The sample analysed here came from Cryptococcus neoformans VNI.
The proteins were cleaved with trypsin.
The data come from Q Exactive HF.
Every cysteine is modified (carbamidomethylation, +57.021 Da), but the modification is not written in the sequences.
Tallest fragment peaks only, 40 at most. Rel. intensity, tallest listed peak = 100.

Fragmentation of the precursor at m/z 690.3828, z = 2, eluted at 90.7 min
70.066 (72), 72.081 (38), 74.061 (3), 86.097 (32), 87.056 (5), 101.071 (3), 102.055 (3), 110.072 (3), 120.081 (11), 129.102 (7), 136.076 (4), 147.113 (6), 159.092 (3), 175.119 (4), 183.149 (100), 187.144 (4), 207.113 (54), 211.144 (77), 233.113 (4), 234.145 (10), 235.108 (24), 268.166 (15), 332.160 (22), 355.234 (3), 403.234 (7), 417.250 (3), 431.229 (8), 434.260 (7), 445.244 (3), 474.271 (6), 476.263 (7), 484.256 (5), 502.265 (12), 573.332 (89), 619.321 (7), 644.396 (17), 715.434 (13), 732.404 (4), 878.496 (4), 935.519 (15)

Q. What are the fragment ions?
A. 147.113 = y1 | 234.145 = y2 | 434.260 = y4 | 644.396 = y6 | 715.434 = y7 | 878.496 = y8 | 935.519 = y9 | 573.332 = y11^2 | 235.108 = b2 | 332.160 = b3 | 445.244 = b4 | 502.265 = b5 | 129.102 = y1-18 | 484.256 = b5-18 | 207.113 = a2 | 417.250 = a4 | 474.271 = a5 | 183.149 = internal PI-28 | 211.144 = internal PI | 268.166 = internal PIG | 431.229 = internal PIGY | 70.066 = imm. P | 72.081 = imm. V | 74.061 = imm. T | 86.097 = imm. L/I | 120.081 = imm. F | 136.076 = imm. Y

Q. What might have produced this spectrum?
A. SFPIGYAPITVSK (prob. 99%)

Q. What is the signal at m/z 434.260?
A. The peak at m/z 434.260 is assigned to y4, which represents the last 4 residues (TVSK), charge 1+.